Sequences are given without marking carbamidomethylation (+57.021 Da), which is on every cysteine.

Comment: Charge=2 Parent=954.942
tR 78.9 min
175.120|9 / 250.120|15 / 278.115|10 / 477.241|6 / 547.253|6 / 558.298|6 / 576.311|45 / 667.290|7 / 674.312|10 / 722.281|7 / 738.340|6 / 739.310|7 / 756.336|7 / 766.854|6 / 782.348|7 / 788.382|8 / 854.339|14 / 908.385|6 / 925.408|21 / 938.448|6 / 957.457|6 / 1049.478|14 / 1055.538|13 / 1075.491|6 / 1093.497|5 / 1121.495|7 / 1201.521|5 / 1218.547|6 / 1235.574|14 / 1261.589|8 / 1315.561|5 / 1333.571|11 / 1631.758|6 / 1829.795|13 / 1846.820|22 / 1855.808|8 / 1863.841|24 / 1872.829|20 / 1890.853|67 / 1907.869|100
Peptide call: NYVGPGIDVPAPDVGTSGR with a calcium ion in place of two protons (+37.947 Da); the site is not settled [90%]
Protein: Glutamate dehydrogenase (g.30546, A0A1B6F7Z4)
Protein positions: 198-216
Fragment matches: 175.120 [y1+] | 250.120 [a2+] | 278.115 [b2+] | 477.241 [y5+] | 558.298 [y6-H2O+] | 576.311 [y6+] | 674.312 [y7-NH3+] | 738.340 [y15++] | 766.854 [y16++] | 788.382 [y8+] | 854.339 [b8+] | 1055.538 [y11+] | 1093.497 [a11+] | 1121.495 [b11+] | 1201.521 [b12-NH3+] | 1218.547 [b12+] | 1315.561 [b13-H2O+] | 1333.571 [b13+] | 1631.758 [y17+]

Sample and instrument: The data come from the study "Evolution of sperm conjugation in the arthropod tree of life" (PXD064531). Experimental condition: organism: Cuerna striata; material: spermatostyles (pooled from several males); extract: SDS-PAGE gel slice, in-gel tryptic digest; fraction: gel slice 3. Protease for the digest: trypsin. MS used: Orbitrap Fusion Lumos.